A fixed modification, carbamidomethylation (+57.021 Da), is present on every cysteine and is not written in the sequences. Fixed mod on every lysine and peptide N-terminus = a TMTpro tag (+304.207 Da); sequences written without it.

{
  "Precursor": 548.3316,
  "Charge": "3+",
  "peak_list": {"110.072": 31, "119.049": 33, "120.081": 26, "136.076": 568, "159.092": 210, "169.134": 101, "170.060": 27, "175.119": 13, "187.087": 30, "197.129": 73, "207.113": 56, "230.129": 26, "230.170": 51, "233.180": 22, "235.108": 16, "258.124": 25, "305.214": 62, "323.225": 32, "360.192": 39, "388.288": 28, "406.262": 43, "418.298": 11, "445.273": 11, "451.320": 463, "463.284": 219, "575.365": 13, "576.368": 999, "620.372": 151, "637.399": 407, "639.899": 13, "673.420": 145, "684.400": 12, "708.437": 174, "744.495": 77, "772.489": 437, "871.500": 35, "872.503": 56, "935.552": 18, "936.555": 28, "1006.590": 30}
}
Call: TGIPVYAWK
Assignment confidence: 0.99
Formula: C67[13C]14H125N13[15N]4O18; Calculated monoisotopic mass: 1641.9740 Da; Precursor mass error: -0.6 ppm; Explained intensity: 91%; Bond coverage: 8 of 8; Protein match: Adenosylhomocysteinase (AHCY, A0A9F2WEB1); Protein's organism: Python bivittatus; Neutral mass: 1641.973 Da; Order taken from the database: none
Assigned peaks:
* 576.368 = b3
* 136.076 = imm Y
* 451.320 = y1
* 772.489 = b5
* 637.399 = y2
* 463.284 = b2
* 159.092 = imm W
* 708.437 = y3
* 620.372 = y2-NH3
* 673.420 = b4
* 169.134 = int. PV-CO
* 744.495 = a5
* 197.129 = int. PV
* 305.214 = tag ion
* 207.113 = int. YA-CO
* 406.262 = b1
* 360.192 = int. PVY
* 871.500 = y4
* 1006.590 = b7
* 230.129 = int. AW-CO
* 258.124 = int. AW
* 935.552 = b6
* 235.108 = int. YA
* 445.273 = b2-H2O

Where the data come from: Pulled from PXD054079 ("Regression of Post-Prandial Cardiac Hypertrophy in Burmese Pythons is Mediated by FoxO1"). This one is from Python bivittatus. Experimental condition: material: heart ventricle tissue; mixed: pooled feeding timepoints (TMT multiplex). Protease for the digest: trypsin. Acquisition instrument: Q Exactive HF-X. Fragments with a clear isotope pattern were recalculated as singly charged ions.